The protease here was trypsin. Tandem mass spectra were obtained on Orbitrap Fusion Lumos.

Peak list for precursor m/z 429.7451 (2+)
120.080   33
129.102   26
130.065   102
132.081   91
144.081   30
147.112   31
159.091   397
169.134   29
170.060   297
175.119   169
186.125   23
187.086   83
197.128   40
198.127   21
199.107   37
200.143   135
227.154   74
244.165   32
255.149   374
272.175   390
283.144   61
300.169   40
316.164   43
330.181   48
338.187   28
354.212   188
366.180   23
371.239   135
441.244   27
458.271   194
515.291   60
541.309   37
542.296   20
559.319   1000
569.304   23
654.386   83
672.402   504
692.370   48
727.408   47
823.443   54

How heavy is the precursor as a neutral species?
857.476 Da, where the mass equals 2 times (m/z − 1.00728).

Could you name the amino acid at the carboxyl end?
It is arginine (R).

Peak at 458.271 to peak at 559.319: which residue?
The gap comes to 101.048. The residue that fits is threonine (T), residue mass 101.048.

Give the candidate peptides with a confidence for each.
  WLTSPVR - 0.99

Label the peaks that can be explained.
159.091 (imm W), 169.134 (internal PV-CO), 175.119 (y1), 197.128 (internal PV), 272.175 (a2), 300.169 (b2), 354.212 (y3-NH3), 371.239 (y3), 441.244 (y4-NH3), 458.271 (y4), 541.309 (y5-H2O), 542.296 (y5-NH3), 559.319 (y5), 654.386 (y6-H2O), 672.402 (y6)

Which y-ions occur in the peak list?
y1, y3, y4, y5 and y6.